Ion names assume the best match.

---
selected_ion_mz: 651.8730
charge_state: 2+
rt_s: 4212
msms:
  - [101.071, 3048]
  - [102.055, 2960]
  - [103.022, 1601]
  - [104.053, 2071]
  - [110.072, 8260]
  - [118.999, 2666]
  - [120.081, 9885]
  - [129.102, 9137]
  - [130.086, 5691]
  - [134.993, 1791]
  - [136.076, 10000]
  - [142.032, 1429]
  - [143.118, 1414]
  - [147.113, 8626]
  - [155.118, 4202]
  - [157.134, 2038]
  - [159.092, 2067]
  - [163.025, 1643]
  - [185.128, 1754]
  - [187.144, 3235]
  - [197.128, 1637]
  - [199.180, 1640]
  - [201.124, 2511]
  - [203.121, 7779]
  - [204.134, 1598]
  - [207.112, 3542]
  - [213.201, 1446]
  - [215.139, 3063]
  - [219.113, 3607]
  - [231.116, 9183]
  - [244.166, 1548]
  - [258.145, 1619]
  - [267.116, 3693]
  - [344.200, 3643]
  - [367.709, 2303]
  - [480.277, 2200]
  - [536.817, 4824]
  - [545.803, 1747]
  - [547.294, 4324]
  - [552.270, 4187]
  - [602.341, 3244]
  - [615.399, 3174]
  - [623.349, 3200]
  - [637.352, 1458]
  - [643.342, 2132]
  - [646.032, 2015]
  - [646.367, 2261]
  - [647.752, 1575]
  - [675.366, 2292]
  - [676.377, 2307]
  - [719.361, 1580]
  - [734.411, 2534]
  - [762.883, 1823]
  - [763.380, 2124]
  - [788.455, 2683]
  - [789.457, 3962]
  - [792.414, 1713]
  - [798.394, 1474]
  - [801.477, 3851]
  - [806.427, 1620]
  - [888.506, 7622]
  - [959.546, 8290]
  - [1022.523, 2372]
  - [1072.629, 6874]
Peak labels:
* 147.11 = y1
* 615.40 = y5
* 801.48 = y6
* 888.51 = y7
* 959.55 = y8
* 480.28 = y8²⁺
* 1072.63 = y9
* 536.82 = y9²⁺
* 602.34 = y10²⁺
* 231.12 = b2
* 344.20 = b3
* 129.10 = y1-H2O
* 130.09 = y1-NH3
* 203.12 = a2
* 101.07 = Imm-Q
* 104.05 = Imm-M
* 159.09 = Imm-W
Sequence: VMLASWAQRLK
Est. probability: 0.99
Modifications: none
Error: +2.8 ppm
Share of listed intensity explained: 41%
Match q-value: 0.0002

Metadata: The sample material stems from Mus musculus. Protease for the digest: trypsin. Precursors were fragmented using HCD; instrument: Q Exactive HF.